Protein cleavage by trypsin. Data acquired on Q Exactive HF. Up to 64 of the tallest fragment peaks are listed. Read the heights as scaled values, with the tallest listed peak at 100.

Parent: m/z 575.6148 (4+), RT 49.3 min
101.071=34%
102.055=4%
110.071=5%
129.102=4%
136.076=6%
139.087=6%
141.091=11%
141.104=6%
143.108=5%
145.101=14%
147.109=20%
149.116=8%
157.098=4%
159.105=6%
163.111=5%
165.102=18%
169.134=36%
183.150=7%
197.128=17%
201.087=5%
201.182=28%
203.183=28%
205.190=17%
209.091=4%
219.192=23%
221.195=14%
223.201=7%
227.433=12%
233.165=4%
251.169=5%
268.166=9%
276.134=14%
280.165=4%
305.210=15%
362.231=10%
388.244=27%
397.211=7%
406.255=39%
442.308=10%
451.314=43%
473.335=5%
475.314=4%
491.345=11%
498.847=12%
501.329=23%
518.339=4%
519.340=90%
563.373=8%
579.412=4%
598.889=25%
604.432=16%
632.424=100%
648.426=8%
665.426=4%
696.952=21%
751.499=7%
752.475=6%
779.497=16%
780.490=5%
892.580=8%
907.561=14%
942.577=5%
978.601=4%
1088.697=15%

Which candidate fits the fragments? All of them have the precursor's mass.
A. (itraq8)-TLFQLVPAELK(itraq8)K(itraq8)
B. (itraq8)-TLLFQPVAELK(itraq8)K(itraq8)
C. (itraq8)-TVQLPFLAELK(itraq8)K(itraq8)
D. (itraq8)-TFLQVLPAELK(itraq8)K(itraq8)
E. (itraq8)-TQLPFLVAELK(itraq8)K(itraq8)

(itraq8)-TLLFQPVAELK(itraq8)K(itraq8), listed as B.

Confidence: almost certain
Peak assignments: 632.424 is b3, 519.340 is b2, 451.314 is y1, 406.255 is b1, 169.134 is int. PV-CO, 101.071 is Imm-Q, 598.889 is y5^2, 501.329 is b2-H2O, 696.952 is y7^2, 197.128 is int. PV, 779.497 is b4, 604.432 is a3, 305.210 is cleaved tag, 907.561 is b5, 276.134 is int. FQ, 498.847 is y3^2, 491.345 is a2, 442.308 is y2^2, 268.166 is int. PVA, 648.426 is y6^2, 563.373 is y4^2, 751.499 is a4, 752.475 is y8-NH3^2, 201.087 is int. AE, 102.055 is Imm-E